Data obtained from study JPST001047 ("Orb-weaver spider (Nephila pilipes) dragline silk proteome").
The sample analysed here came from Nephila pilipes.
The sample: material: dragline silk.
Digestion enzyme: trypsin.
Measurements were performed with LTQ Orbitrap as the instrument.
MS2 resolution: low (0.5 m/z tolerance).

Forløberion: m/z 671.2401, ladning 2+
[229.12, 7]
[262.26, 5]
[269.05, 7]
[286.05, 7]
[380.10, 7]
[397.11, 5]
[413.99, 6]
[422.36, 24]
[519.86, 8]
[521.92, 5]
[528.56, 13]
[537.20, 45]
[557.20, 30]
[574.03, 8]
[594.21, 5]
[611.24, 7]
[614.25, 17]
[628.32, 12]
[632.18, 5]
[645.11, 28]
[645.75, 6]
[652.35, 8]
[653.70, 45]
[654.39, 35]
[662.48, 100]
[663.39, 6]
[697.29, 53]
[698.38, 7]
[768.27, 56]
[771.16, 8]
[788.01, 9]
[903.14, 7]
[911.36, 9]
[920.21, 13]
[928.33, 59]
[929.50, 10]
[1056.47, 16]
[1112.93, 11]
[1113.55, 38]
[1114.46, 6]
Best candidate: NNGQC(+57.02)AC(+57.02)DC(+57.02)SR
P(correct): 99%
Precursor mass error: +0.0 ppm
From protein: Spider silk-constituting element SpiCE-NMa2A4 (SpiCE-NMa2A4, A0A8X6UKR5)
Position in protein: 163-173
Precursor neutral mass: 1340.466 Da
Fragment assignments:
| m/z | ion |
|---|---|
| 262.26 | y2 |
| 422.36 | y3 |
| 537.20 | y4 |
| 697.29 | y5 |
| 768.27 | y6 |
| 928.33 | y7 |
| 1056.47 | y8 |
| 528.56 | y8(2+) |
| 1113.55 | y9 |
| 614.25 | y10(2+) |
| 229.12 | b2 |
| 286.05 | b3 |
| 413.99 | b4 |
| 574.03 | b5 |
| 645.11 | b6 |
| 920.21 | b8 |
| 911.36 | y7-NH3 |
| 519.86 | y8-H2O(2+) |
| 269.05 | b3-NH3 |
| 397.11 | b4-NH3 |
| 628.32 | b6-NH3 |
| 903.14 | b8-NH3 |
| 557.20 | b5-NH3 or y9(2+) |
| 662.48 | p-H2O(2+) |
| 698.38 | y5+i |
| 929.50 | y7+i |
| 1114.46 | y9+i |